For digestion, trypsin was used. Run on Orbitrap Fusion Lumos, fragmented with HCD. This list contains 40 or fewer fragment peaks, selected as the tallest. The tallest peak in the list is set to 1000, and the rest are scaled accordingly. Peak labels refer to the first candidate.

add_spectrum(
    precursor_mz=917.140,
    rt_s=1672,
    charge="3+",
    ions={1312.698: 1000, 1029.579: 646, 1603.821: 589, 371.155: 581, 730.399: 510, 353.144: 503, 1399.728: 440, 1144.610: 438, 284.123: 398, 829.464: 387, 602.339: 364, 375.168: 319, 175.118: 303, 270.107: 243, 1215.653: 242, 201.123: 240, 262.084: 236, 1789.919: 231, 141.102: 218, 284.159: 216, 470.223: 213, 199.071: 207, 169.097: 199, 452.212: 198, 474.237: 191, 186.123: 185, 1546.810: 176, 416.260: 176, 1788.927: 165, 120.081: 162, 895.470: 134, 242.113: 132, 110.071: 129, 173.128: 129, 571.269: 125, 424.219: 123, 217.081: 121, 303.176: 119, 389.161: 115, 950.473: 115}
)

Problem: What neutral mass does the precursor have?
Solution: M = (m/z − 1.00728) × 3 = 2748.398 Da.

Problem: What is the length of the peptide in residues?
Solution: 24 residues long.

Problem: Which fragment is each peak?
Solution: 175.12 is y1 +R; 303.18 is y2 +Q; 416.26 is y3 +L; 602.34 is y4 +W; 730.40 is y5 +Q; 829.46 is y6 +V; 1029.58 is y8 +IS; 1144.61 is y9 +D; 1215.65 is y10 +A; 1312.70 is y11 +P; 1399.73 is y12 +S; 1546.81 is y13 +F; 1603.82 is y14 +G; 1788.93 is y15 +K(cam); 217.08 is b2 +ES; 389.16 is b4 +AT; 199.07 is b2-H2O; 270.11 is b3-H2O; 371.16 is b4-H2O; 470.22 is b5-H2O; 571.27 is b6-H2O; 141.10 is int. PA-CO; 169.10 is int. PA; 173.13 is int. TV-CO; 201.12 is int. TV; 262.08 is int. TC(cam); 284.12 is int. PAD; 375.17 is int. TC(cam)L; 474.24 is int. VTC(cam)L; 120.08 is imm(F); 1789.92 is y15 M+1

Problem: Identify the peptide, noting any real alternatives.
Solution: ESATVTC(cam)LVK(cam)GFSPADISVQWLQR, probable, 90%

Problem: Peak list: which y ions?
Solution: y1, y2, y3, y4, y5, y6, y8, y9, y10, y11, y12, y13, y14 and y15.

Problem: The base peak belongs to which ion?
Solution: At m/z 1312.698: y11, corresponding to the last 11 residues (PADISVQWLQR), charge 1+.

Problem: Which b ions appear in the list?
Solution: b2 and b4.

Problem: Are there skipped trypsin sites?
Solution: None were missed.